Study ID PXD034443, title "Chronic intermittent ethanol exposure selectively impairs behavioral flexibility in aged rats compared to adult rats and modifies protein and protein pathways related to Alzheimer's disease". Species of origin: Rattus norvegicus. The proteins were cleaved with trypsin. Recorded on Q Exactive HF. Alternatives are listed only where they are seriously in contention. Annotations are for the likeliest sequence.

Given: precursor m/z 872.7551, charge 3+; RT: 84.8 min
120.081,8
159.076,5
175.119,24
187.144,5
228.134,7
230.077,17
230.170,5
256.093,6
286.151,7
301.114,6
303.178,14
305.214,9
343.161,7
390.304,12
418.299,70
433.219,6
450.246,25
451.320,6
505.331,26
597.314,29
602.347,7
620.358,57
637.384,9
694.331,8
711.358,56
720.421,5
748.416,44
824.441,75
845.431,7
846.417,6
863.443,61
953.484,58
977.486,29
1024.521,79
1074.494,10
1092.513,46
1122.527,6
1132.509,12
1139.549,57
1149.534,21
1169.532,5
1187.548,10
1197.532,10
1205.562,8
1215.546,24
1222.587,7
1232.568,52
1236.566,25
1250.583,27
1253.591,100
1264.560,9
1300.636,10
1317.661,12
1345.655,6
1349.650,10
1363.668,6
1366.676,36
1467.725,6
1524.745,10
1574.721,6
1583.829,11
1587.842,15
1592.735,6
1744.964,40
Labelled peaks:
y1 +R	175.119
y2 +Q	303.178
y3 +F	450.246
y4 +F	597.314
y5 +N	711.358
y6 +L	824.441
y7 +E	953.484
y8 +A	1024.521
y9 +D	1139.549
y10 +N	1253.591
y11 +L	1366.676
y12 +T	1467.725
y13 +G	1524.745
b1 +[TMTpro]-I	418.299
b2 +S	505.331
b3 +D	620.358
b4 +Q	748.416
b5 +D	863.443
b6 +N	977.486
b7 +D	1092.513
b8 +G	1149.534
b9 +T	1250.583
b10 +L	1363.668
b12 +ND	1592.735
y2-NH3	286.151
y3-NH3	433.219
y5-NH3	694.331
y9-NH3	1122.527
y10-NH3	1236.566
y11-NH3	1349.650
b3-H2O	602.347
b5-H2O	845.431
b5-NH3	846.417
b7-H2O	1074.494
b8-NH3	1132.509
b9-H2O	1232.568
b10-H2O	1345.655
b12-H2O	1574.721
a1	390.304
a4	720.421
a9	1222.587
int(GT)	159.076
int(LN)	228.134
int(DN)	230.077
int(NDA)	301.114
int(LND)	343.161
imm(F)	120.081
tag ion	305.214
Best hit: [TMTpro]-ISDQDNDGTLNDAELNFFQR (99%)
Modified residues: a TMTpro tag on the N-terminus
Molecular formula: C105[13C]7H171N29[15N]2O41
Theoretical neutral mass: 2615.2424 Da
Error: +0.4 ppm
Cleavages seen: 19 of 19
Protein match: Mitochondrial Rho GTPase (Rhot1, A1L1L6)
Residues: 208-227
Taxon: Rattus norvegicus
Order taken from the database: none